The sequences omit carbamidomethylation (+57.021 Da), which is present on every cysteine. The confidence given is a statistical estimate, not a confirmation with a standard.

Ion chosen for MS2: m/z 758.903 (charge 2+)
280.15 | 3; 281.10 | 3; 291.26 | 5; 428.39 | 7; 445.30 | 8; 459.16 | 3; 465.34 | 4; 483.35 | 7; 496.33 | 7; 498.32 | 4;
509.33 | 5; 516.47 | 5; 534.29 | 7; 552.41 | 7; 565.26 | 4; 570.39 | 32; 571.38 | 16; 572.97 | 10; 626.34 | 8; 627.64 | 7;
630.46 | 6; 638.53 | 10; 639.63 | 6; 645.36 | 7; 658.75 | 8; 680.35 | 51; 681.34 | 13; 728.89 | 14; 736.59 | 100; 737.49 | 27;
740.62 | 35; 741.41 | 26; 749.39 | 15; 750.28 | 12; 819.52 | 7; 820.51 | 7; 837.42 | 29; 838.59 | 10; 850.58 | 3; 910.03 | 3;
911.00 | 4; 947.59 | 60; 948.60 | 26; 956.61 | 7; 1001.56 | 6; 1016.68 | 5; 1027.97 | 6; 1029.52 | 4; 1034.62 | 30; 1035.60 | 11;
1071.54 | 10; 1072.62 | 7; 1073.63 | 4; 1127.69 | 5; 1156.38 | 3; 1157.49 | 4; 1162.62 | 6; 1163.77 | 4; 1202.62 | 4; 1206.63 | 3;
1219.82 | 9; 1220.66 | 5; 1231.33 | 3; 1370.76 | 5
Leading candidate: (+26.02)-ASIGQSPGLPSTTFK
How sure: 75%
Also possible: something unlisted - 25%
Observed mass: 1515.791 Da
Assigned peaks:
280.15 | 3 b3-H2O; 281.10 | 3 none; 291.26 | 5 none; 428.39 | 7 none; 445.30 | 8 none; 459.16 | 3 none; 465.34 | 4 b5-H2O; 483.35 | 7 b5; 496.33 | 7 y4; 498.32 | 4 none;
509.33 | 5 none; 516.47 | 5 none; 534.29 | 7 none; 552.41 | 7 b6-H2O; 565.26 | 4 y5-H2O; 570.39 | 32 b6; 571.38 | 16 b6 isotope; 572.97 | 10 y11-H2O²⁺; 626.34 | 8 none; 627.64 | 7 none;
630.46 | 6 none; 638.53 | 10 none; 639.63 | 6 none; 645.36 | 7 none; 658.75 | 8 none; 680.35 | 51 y6; 681.34 | 13 y6 isotope; 728.89 | 14 none; 736.59 | 100 none; 737.49 | 27 none;
740.62 | 35 none; 741.41 | 26 none; 749.39 | 15 none; 750.28 | 12 none; 819.52 | 7 b9-H2O; 820.51 | 7 b9-NH3; 837.42 | 29 b9; 838.59 | 10 b9 isotope; 850.58 | 3 y8; 910.03 | 3 none;
911.00 | 4 none; 947.59 | 60 y9; 948.60 | 26 y9 isotope; 956.61 | 7 none; 1001.56 | 6 none; 1016.68 | 5 y10-H2O; 1027.97 | 6 none; 1029.52 | 4 none; 1034.62 | 30 y10; 1035.60 | 11 y10 isotope;
1071.54 | 10 none; 1072.62 | 7 none; 1073.63 | 4 none; 1127.69 | 5 none; 1156.38 | 3 none; 1157.49 | 4 none; 1162.62 | 6 y11; 1163.77 | 4 y11 isotope; 1202.62 | 4 y12-NH3; 1206.63 | 3 b13-NH3;
1219.82 | 9 y12; 1220.66 | 5 y12 isotope; 1231.33 | 3 none; 1370.76 | 5 b14

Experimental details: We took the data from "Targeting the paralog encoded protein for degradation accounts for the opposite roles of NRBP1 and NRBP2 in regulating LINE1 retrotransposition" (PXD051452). The sample is from Homo sapiens. Conditions of this sample: strain: MCF-7; material: cells; extract: immunoprecipitate, in-gel trypsin digest. Peptides were produced with trypsin as the protease. Fragments were measured at unit resolution, so match them within 0.5 m/z.